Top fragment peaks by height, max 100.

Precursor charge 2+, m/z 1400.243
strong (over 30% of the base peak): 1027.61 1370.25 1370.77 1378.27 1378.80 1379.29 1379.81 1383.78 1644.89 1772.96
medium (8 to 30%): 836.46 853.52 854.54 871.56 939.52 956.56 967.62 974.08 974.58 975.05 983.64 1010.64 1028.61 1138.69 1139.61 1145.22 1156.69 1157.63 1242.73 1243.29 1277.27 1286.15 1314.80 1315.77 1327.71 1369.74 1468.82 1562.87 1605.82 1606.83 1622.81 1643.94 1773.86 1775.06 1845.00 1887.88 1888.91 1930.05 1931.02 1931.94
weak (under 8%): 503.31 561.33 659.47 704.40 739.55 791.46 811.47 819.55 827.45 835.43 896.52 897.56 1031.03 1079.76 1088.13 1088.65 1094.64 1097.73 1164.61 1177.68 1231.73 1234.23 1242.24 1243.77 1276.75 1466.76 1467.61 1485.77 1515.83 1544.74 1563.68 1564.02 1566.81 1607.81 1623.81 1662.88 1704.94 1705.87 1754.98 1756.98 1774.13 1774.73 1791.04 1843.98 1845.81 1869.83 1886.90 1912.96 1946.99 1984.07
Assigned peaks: 659.47 -> y5; 956.56 -> y8; 1027.61 -> y9; 1156.69 -> y10; 1485.77 -> y13; 1622.81 -> y14; 1946.99 -> y17; 974.08 -> y17 2+; 1031.03 -> y18 2+; 1242.24 -> y22 2+; 739.55 -> b7; 853.52 -> b8; 1177.68 -> b11; 1314.80 -> b12; 1643.94 -> b15; 1772.96 -> b16; 1843.98 -> b17; 939.52 -> y8-NH3; 1010.64 -> y9-NH3; 1138.69 -> y10-H2O; 1139.61 -> y10-NH3; 1369.74 -> y12-NH3; 1468.82 -> y13-NH3; 1605.82 -> y14-NH3; 1704.94 -> y15-NH3; 1930.05 -> y17-NH3; 835.43 -> b8-H2O; 836.46 -> b8-NH3; 1754.98 -> b16-H2O; 1984.07 -> a19; 854.54 -> b8 isotope; 1028.61 -> y9 isotope; 1157.63 -> y10 isotope; 1315.77 -> b12 isotope; 1606.83 -> y14-NH3 isotope; 1623.81 -> y14 isotope; 1705.87 -> y15-NH3 isotope; 1773.86 -> b16 isotope; 1931.02 -> y17-NH3 isotope
Putative peptide: TQSPVLLNPQVHVTEEAPAETVQRR 0.90
Mods: none; Chemical formula: C120H199N37O40; Monoisotopic mass: 2798.4675 Da; Backbone bonds with an ion: 9 of 24; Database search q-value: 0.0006; Precursor neutral mass: 2798.471 Da

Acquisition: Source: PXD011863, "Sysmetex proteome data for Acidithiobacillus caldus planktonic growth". This sample is of Acidithiobacillus caldus origin. The proteins underwent trypsin digestion. Instrument for these spectra: LTQ Orbitrap Elite. Fragment m/z values are accurate only to about 0.5.